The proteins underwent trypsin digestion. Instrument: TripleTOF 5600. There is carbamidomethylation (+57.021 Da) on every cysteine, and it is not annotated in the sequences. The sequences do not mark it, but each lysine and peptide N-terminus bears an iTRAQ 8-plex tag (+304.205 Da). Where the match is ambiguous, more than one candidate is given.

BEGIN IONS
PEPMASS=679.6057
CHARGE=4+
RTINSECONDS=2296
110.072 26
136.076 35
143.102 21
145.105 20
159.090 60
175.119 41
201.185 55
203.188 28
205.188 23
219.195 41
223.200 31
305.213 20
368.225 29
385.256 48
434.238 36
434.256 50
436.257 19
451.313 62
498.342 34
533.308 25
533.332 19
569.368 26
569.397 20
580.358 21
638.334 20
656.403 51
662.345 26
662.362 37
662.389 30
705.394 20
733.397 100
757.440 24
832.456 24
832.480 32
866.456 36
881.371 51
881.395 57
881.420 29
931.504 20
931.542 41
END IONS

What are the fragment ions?
175.119 y1
385.256 y3
498.342 y4
569.368 y5
656.403 y6
436.257 y8++
434.256 b1
533.332 b2
662.362 b3
733.397 b4
832.480 b5
931.542 b6
368.225 y3-NH3
110.072 imm(H)
305.213 intact tag

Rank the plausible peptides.
1) EVEAVVPDHCVFASNTSALPIR, 99%

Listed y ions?
y1, y3, y4, y5, y6 and y8.

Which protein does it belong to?
enoyl-CoA hydratase (HADHA, A0ABI7XMS2), residues 461 to 482.